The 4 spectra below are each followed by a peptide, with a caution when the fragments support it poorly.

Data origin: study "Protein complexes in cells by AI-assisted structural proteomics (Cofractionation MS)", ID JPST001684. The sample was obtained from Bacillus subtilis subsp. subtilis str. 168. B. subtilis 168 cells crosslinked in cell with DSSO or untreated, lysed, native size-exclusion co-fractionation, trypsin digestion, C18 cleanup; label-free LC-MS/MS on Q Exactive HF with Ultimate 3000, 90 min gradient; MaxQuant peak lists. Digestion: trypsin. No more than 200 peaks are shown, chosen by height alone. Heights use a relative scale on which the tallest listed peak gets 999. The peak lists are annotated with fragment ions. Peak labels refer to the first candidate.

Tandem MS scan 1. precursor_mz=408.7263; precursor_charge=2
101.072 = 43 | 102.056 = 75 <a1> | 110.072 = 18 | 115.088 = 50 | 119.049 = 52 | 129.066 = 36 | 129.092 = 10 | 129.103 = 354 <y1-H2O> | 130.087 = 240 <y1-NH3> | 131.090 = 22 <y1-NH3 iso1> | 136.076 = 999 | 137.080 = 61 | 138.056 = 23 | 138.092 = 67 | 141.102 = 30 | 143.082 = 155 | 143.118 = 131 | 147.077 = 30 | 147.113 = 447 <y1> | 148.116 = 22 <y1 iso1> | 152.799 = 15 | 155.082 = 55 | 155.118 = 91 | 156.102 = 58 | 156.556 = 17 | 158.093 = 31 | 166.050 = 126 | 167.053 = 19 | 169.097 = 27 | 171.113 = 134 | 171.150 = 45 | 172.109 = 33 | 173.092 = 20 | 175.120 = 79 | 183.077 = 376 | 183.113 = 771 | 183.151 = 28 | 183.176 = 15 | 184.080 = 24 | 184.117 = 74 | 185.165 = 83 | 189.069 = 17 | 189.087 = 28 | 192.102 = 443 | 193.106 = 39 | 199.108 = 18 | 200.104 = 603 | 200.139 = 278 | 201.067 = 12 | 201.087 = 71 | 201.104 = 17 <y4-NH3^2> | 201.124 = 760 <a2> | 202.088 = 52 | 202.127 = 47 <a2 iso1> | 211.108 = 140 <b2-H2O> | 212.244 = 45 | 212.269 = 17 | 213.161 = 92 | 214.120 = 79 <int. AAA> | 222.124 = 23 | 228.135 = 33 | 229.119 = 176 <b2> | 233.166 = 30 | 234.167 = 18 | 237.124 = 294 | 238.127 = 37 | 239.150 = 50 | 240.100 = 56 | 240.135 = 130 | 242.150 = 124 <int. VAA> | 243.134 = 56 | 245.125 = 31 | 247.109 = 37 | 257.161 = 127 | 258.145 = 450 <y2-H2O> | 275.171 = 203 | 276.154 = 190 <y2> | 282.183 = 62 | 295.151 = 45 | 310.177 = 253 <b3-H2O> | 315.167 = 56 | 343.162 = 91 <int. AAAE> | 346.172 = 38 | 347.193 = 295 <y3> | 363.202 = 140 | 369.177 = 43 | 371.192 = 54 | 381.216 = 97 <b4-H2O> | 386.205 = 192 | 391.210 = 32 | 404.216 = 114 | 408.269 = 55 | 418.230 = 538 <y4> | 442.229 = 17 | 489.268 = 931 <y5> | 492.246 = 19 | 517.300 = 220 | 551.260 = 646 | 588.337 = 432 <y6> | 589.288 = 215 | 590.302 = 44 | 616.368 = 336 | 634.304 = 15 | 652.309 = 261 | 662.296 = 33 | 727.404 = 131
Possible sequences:
#1 EVVAAAEK (confidence 95%)
Calculated mass: 815.4389 Da
Intensity explained: 38%
Source protein: Probable tartrate dehydrogenase/decarboxylase (ycsA, P42958)
Organism: Bacillus subtilis

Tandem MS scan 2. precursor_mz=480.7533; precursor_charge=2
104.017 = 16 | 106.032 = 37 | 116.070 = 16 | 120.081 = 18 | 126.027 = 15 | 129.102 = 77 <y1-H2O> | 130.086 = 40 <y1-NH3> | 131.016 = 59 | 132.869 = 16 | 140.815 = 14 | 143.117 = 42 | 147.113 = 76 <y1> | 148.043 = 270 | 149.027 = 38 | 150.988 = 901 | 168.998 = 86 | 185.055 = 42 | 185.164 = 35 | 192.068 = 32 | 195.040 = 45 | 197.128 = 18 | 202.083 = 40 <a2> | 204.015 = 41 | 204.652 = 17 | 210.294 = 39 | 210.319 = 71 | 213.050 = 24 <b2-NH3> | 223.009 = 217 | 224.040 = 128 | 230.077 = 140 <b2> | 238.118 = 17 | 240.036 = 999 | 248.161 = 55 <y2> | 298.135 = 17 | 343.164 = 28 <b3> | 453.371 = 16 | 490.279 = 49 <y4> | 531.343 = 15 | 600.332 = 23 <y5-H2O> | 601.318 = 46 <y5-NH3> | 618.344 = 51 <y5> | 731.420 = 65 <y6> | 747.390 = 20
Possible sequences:
#1 DNLQELTK (confidence 90%)
Calculated mass: 959.4924 Da
Intensity explained: 18%
Source protein: Swarming motility protein SwrC (swrC, O31501)
Organism: Bacillus subtilis

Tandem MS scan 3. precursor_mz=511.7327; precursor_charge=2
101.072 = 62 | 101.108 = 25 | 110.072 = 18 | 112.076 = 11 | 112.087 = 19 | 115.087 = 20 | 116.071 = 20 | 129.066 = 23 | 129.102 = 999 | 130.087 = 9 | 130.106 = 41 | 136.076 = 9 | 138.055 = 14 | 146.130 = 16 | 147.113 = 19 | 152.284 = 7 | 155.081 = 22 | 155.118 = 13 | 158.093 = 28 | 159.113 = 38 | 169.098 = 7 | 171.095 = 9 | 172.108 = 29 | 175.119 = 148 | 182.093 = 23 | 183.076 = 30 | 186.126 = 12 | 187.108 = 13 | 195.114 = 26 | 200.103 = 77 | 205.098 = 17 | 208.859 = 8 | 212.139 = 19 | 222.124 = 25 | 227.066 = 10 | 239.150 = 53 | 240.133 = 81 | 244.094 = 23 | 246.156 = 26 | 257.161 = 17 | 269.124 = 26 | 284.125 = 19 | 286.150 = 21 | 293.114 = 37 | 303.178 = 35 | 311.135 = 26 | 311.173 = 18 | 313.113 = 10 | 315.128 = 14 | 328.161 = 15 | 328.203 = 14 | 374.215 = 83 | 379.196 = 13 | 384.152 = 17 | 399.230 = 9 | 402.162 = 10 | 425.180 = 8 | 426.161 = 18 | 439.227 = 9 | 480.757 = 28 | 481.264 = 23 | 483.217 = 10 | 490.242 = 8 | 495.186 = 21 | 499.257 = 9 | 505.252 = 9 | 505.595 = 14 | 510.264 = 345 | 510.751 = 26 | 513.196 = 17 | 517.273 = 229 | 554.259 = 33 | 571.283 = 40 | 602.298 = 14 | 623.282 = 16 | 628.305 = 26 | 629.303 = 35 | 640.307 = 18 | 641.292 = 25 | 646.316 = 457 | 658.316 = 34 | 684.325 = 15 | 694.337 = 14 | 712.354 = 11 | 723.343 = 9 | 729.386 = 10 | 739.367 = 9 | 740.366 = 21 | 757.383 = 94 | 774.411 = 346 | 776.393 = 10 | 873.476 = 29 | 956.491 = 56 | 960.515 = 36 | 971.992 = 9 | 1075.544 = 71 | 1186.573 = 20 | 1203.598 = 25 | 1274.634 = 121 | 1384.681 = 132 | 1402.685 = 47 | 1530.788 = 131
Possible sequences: unassigned

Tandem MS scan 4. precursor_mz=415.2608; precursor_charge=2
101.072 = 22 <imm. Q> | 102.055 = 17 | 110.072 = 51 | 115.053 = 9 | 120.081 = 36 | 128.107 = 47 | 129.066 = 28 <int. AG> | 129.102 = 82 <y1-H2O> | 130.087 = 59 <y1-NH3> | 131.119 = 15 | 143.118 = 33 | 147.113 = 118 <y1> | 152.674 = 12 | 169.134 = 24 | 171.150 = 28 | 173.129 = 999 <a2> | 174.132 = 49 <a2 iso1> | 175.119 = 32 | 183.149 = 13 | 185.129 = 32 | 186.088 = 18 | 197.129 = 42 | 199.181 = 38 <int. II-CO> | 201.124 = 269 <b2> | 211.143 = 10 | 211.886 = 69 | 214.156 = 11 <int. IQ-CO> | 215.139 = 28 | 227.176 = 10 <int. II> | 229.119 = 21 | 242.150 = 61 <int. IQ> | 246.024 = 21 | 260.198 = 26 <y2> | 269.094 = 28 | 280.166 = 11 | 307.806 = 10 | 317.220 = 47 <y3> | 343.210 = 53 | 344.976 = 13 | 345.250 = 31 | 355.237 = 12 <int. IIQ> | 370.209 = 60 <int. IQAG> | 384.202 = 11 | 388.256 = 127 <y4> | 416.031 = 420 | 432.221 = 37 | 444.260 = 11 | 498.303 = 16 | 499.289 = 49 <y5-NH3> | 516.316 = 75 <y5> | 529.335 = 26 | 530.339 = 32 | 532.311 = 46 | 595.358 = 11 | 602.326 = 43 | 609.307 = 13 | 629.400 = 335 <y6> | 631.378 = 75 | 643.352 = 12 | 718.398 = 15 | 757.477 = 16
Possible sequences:
#1 SIIQAGIK (confidence 95%)
Calculated mass: 828.5069 Da
Intensity explained: 62%
Source protein: ComE operon protein 2 (comEB, P32393)
Organism: Bacillus subtilis